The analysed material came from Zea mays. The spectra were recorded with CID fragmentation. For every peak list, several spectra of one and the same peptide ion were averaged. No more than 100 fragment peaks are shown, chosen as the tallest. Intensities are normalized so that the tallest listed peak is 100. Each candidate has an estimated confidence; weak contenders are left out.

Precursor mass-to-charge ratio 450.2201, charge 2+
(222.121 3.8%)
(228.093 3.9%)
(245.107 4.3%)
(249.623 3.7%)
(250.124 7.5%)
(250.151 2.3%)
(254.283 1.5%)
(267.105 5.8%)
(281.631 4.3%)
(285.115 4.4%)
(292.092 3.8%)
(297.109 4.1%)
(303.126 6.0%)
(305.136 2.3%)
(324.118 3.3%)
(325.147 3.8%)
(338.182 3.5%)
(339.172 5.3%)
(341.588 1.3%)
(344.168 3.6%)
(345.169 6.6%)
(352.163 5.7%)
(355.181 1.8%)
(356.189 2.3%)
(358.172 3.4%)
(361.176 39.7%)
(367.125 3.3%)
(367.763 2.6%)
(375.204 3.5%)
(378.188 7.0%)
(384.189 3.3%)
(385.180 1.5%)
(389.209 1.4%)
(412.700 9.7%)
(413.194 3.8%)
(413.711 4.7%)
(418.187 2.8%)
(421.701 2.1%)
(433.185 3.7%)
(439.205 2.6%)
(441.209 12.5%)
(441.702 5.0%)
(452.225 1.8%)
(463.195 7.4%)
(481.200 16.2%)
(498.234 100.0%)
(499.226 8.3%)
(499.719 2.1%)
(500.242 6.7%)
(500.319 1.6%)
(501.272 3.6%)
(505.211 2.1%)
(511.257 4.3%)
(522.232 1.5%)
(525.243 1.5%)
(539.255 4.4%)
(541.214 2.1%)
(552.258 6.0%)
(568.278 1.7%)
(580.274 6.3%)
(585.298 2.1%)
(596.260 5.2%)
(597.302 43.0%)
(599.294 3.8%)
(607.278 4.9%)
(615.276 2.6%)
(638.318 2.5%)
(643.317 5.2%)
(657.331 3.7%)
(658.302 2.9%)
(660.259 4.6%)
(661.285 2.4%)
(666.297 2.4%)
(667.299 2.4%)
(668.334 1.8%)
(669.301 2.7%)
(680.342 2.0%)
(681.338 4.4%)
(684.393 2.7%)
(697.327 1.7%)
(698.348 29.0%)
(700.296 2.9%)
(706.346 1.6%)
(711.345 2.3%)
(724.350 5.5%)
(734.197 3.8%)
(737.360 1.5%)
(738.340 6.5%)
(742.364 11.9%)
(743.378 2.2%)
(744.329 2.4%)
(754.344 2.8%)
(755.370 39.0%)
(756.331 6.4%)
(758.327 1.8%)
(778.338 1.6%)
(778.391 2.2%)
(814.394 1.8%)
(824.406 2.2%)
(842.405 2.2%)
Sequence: GSGTVHGER
Assignment confidence: 99%
Formula: C35H58N14O14
Calculated monoisotopic mass: 898.4257 Da
Share of listed intensity explained: 60%
Order not shown by the fragments: E8-R9
Fragment matches:
- 498.23: y4+
- 597.30: y5+
- 361.18: y3+
- 755.37: y7+
- 698.35: y6+
- 481.20: y4-NH3+
- 441.21: prec-H2O++
- 412.70: y8-H2O++
- 378.19: y7++
- 345.17: int SGTV
- 738.34: y7-NH3+
- 580.27: y5-NH3+
- 303.13: b4+
- 596.26: b7+
- 441.70: prec-NH3++
- 285.12: b4-H2O+
- 539.26: b6+
- 511.26: a6+
- 413.19: y8-NH3++
- 249.62: y4++
- 338.18: int TVH
- 384.19: b5-H2O+
- 824.41: y8-H2O+
- 842.41: y8+
- 421.70: y8++
- 680.34: y6-H2O+
- 568.28: a7+
- 737.36: y7-H2O+